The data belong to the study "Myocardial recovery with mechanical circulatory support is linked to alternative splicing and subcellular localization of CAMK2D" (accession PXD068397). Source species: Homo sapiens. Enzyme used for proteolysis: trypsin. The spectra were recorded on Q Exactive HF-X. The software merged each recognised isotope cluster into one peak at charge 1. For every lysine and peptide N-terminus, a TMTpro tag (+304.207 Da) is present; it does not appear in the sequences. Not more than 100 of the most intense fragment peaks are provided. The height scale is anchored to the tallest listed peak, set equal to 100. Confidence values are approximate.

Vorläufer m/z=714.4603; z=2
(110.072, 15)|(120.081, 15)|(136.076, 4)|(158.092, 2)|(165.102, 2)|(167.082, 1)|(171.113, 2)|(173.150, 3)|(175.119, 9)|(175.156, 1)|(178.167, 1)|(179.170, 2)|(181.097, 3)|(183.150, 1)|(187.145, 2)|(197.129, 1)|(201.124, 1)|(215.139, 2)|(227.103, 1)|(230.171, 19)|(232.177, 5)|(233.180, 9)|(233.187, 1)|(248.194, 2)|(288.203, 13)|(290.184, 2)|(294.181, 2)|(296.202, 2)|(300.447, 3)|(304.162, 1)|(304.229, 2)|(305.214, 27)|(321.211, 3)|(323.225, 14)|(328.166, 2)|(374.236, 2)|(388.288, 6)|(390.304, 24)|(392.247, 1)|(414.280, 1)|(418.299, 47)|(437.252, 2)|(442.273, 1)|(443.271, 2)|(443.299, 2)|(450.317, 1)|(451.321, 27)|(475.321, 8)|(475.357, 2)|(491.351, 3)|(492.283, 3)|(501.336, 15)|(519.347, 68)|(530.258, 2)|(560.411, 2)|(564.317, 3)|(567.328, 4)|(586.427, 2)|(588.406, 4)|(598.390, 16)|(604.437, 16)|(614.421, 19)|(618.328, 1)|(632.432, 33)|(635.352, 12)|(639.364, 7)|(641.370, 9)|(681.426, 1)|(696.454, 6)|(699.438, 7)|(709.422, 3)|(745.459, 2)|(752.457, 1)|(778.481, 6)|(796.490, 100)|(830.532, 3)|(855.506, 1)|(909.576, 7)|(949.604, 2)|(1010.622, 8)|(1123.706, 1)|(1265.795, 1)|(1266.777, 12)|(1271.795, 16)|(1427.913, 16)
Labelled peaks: 120.081 -> Imm-F; 187.145 -> int. TI-CO; 197.129 -> int. TI-H2O; 215.139 -> int. TI; 305.214 -> intact tag; 390.304 -> a(1); 418.299 -> b(1); 451.321 -> y(1); 491.351 -> a(2); 501.336 -> b(2)-H2O; 519.347 -> b(2); 598.390 -> y(2); 604.437 -> a(3); 614.421 -> b(3)-H2O; 632.432 -> b(3); 681.426 -> y(3)-H2O; 699.438 -> y(3); 778.481 -> y(4)-H2O; 796.490 -> y(4); 830.532 -> b(5); 909.576 -> y(5); 1010.622 -> y(6); 1427.913 -> prec
ID: ITIPTFK 0.99
Modifications: only the fixed ones | Calculated mass: 1426.9045 Da | Matched intensity: 65% | Protein: Titin (TTN, Q8WZ42) | Residues: 2059-2065 | Protein's organism: Homo sapiens | Observed mass: 1426.906 Da